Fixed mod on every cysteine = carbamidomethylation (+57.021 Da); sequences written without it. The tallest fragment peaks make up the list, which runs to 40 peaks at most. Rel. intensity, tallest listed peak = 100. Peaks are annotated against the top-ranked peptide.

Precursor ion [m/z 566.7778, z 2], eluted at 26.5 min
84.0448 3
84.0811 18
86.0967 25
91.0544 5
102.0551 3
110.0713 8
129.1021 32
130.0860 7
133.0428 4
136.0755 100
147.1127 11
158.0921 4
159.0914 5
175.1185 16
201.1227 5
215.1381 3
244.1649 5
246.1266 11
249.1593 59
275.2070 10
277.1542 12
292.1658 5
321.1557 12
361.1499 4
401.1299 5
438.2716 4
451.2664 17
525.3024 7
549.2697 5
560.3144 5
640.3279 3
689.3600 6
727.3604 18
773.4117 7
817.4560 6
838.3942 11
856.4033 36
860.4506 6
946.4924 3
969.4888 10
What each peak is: 147.11 is y1 +K; 275.21 is y2 +K; 438.27 is y3 +Y; 525.30 is y4 +S; 640.33 is y5 +D; 727.36 is y6 +S; 856.40 is y7 +E; 969.49 is y8 +L; 277.15 is b2 +YL; 129.10 is y1-H2O; 130.09 is y1-NH3; 838.39 is y7-H2O; 249.16 is a2; 292.17 is internal-YK; 84.04 is immonium E-H2O; 84.08 is immonium K-NH3; 86.10 is immonium L/I; 102.06 is immonium E; 136.08 is immonium Y
Candidates: {"YLESDSYKK": "99%"}
Modified residues: none
Precursor mass error: -3.3 ppm
Bonds covered: 8 of 8
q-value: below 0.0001
Source protein: Small ribosomal subunit protein mS40 (MEDL_67571, A0A8S3VE35)
Location: 77-85

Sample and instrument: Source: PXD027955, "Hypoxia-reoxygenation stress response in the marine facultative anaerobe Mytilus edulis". This sample is of Mytilus edulis origin. Experimental condition: material: digestive gland mitochondria; extract: phosphoprotein enrichment; treatment: hypoxia-reoxygenation (10 min anoxia, 15 min reoxygenation). Digest: trypsin. Tandem mass spectra were obtained on Q Exactive.